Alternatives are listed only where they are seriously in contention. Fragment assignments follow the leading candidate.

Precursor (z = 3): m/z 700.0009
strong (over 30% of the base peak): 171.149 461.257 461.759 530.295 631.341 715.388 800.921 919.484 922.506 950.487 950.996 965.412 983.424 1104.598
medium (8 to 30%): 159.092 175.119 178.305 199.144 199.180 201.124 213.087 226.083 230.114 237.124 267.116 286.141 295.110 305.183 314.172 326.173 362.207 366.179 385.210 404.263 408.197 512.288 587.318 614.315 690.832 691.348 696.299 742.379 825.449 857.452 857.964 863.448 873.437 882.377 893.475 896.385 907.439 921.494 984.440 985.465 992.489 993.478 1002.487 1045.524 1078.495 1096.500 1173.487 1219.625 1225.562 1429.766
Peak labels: 305.183 -> y3 +SAK, 362.207 -> y4 +G, 530.295 -> y6 +PA, 631.341 -> y7 +T, 873.437 -> y9 +NQ, 1002.487 -> y10 +E, 696.299 -> b7, 882.377 -> b8 +W, 983.424 -> b9 +T, 1096.500 -> b10 +I, 1225.562 -> b11 +E, 201.124 -> y2-NH3, 512.288 -> y6-H2O, 614.315 -> y7-NH3, 742.379 -> y8-NH3, 985.465 -> y10-NH3, 965.412 -> b9-H2O, 1078.495 -> b10-H2O, 159.092 -> immonium W
Best match: GDGSIHEWTIENQTPAGSAK, probable
Formula: C89H136N26O33
Precursor mass error: +2.2 ppm
Intensity explained: 31%
Bond coverage: 9 of 19
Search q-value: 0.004
Order not fixed by the main ion series: G1-E7, N12-Q13, P15-A16, S18-K20

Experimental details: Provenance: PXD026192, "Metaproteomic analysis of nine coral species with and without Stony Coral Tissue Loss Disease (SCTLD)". Sample details: organism: Pseudodiploria clivosa; material: coral nubbin (tissue with skeleton). Proteins were digested with trypsin. Spectra were acquired on Orbitrap Fusion Lumos.